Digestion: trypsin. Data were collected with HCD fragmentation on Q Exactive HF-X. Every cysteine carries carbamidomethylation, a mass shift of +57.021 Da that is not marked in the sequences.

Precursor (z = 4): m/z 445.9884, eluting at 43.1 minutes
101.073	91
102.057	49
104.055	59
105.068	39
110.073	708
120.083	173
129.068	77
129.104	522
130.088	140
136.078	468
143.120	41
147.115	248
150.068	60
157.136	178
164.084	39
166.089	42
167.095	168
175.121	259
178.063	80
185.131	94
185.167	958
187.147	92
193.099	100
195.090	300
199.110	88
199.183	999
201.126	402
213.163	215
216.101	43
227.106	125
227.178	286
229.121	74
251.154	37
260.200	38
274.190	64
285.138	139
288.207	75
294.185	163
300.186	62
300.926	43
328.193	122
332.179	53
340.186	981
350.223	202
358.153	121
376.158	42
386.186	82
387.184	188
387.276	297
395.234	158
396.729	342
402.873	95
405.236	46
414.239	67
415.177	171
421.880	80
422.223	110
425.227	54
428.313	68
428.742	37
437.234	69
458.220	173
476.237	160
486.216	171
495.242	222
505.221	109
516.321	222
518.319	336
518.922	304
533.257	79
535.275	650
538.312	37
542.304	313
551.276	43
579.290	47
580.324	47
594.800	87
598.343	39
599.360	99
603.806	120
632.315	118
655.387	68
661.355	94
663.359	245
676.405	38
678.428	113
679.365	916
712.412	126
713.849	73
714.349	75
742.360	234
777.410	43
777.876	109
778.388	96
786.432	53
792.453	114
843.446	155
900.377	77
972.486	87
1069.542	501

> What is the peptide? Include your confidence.
LLAGYGHPEMGHMLVR, 99%

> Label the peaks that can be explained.
y_1 at 175.121, y_2 at 274.190, y_3 at 387.276, y_4 at 518.319, y_5++ at 328.193, y_7 at 843.446, y_7++ at 422.223, y_8 at 972.486, y_9 at 1069.542, y_9++ at 535.275, y_10++ at 603.806, y_10+++ at 402.873, y_11++ at 632.315, y_11+++ at 421.880, y_12++ at 713.849, y_12+++ at 476.237, y_13++ at 742.360, y_13+++ at 495.242, y_14++ at 777.876, y_14+++ at 518.922, b_2 at 227.178, y_10-H2O++ at 594.800, a_2 at 199.183, internal YGH at 358.153, internal GYGH at 415.177, E immonium at 102.057, M immonium at 104.055, H immonium at 110.073, Y immonium at 136.078, y_12++ isotope at 714.349

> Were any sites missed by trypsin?
The peptide contains none.

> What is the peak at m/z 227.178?
The peak at m/z 227.178 is b_2: the first 2 residues (LL), charge 1+.